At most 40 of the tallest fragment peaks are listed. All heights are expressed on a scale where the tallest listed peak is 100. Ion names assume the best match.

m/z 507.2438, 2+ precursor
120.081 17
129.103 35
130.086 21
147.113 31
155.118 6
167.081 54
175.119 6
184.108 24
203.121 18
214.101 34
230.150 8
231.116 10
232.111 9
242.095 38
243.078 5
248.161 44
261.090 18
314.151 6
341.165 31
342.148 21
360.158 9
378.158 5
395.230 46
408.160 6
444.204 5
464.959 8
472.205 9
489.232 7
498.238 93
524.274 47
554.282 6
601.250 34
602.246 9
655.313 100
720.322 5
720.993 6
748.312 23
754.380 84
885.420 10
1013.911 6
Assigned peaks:
ion	m/z
y(1)	147.113
y(2)	248.161
y(3)	395.230
y(4)	524.274
y(5)	655.313
y(6)	754.380
y(7)	885.420
y(1)-H2O	129.103
y(1)-NH3	130.086
y(2)-H2O	230.150
b(2)-H2O	242.095
b(2)-NH3	243.078
b(3)-H2O	341.165
b(3)-NH3	342.148
b(4)-H2O	472.205
b(5)-H2O	601.250
b(6)-H2O	748.312
a(2)	232.111
precursor-H2O++	498.238
int(MV-CO)	203.121
int(MV)	231.116
int(ME)	261.090
int(VME)	360.158
int(MEF)	408.160
imm F	120.081
ID: QMVMEFTK - 99%
Modifications: none | Molecular formula: C44H72N10O13S2 | Error: +0.9 ppm | Matched intensity: 81% | Residues whose order the peaks leave open: none

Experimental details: Source species: Homo sapiens. The data were collected using HCD fragmentation.